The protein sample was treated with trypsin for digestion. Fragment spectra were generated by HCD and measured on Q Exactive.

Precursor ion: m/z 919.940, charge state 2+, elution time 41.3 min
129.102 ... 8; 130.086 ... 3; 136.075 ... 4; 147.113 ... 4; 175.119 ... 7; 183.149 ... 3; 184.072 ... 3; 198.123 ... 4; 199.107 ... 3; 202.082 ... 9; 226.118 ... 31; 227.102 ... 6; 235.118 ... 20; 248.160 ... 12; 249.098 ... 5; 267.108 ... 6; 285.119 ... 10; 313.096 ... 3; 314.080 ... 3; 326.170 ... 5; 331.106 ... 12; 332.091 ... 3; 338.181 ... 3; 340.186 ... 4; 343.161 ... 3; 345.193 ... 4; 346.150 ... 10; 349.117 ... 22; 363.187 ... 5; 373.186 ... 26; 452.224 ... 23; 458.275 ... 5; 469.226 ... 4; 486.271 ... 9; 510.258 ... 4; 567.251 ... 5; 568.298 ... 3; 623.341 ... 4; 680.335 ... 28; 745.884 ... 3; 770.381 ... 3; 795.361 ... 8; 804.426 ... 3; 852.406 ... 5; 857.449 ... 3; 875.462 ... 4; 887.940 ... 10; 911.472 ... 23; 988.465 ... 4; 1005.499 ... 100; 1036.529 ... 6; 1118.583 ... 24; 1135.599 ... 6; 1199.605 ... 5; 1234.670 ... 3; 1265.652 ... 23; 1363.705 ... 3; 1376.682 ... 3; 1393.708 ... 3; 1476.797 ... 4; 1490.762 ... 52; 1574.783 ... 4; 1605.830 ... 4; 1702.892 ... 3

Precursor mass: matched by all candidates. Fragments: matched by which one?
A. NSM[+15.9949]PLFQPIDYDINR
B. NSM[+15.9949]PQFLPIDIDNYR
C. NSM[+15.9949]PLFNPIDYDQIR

The answer is B. b and y ions matched: 9 for A, 14 for B and 7 for C.

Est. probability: 99%
Assigned peaks: 175.119 y1 | 338.181 y2 | 452.224 y3 | 567.251 y4 | 680.335 y5 | 795.361 y6 | 1005.499 y8 | 1118.583 y9 | 1265.652 y10 | 1393.708 y11 | 1490.762 y12 | 745.884 y12^2+ | 202.082 b2 | 349.117 b3 | 988.465 y8-NH3 | 1376.682 y11-NH3 | 184.072 b2-H2O | 285.119 b3-CH4SO | 331.106 b3-H2O | 332.091 b3-NH3 | 770.381 b7-CH4SO | 887.940 parent-CH4SO^2+ | 198.123 internal PQ-CO | 226.118 internal PQ | 326.170 internal PID | 343.161 internal IDN | 373.186 internal PQF | 486.271 internal PQFL | 136.075 imm Y